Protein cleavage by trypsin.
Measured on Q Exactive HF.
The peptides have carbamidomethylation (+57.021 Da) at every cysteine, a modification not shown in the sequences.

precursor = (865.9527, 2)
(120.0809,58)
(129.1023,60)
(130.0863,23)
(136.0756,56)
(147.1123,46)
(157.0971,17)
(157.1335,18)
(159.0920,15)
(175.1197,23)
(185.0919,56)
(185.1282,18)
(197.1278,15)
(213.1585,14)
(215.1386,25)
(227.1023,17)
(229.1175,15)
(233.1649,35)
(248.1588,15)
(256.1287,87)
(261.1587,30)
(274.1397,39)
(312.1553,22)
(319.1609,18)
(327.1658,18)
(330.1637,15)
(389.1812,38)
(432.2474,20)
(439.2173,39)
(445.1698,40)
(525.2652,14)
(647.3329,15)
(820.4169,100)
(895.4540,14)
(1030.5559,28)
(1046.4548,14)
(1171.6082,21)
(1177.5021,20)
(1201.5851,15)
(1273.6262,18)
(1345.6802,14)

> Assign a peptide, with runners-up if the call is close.
TTAIAGGEPIPYQIGDK (prob. 99%)

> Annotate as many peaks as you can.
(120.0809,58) unknown
(129.1023,60) y1-H2O
(130.0863,23) y1-NH3
(136.0756,56) imm. Y
(147.1123,46) y1
(157.0971,17) unknown
(157.1335,18) AI-CO internal
(159.0920,15) unknown
(175.1197,23) unknown
(185.0919,56) b2-H2O
(185.1282,18) AI internal
(197.1278,15) unknown
(213.1585,14) unknown
(215.1386,25) unknown
(227.1023,17) EP internal
(229.1175,15) unknown
(233.1649,35) unknown
(248.1588,15) unknown
(256.1287,87) b3-H2O
(261.1587,30) unknown
(274.1397,39) b3
(312.1553,22) unknown
(319.1609,18) y3
(327.1658,18) unknown
(330.1637,15) unknown
(389.1812,38) PYQ internal
(432.2474,20) y4
(439.2173,39) unknown
(445.1698,40) unknown
(525.2652,14) unknown
(647.3329,15) unknown
(820.4169,100) y7
(895.4540,14) unknown
(1030.5559,28) y9
(1046.4548,14) unknown
(1171.6082,21) b12
(1177.5021,20) unknown
(1201.5851,15) unknown
(1273.6262,18) y12
(1345.6802,14) unknown

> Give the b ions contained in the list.
b3 and b12.

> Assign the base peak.
You are looking at y7 at m/z 820.4169, which corresponds to the last 7 residues (PYQIGDK), charge 1+.

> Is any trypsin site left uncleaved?
No missed cleavages.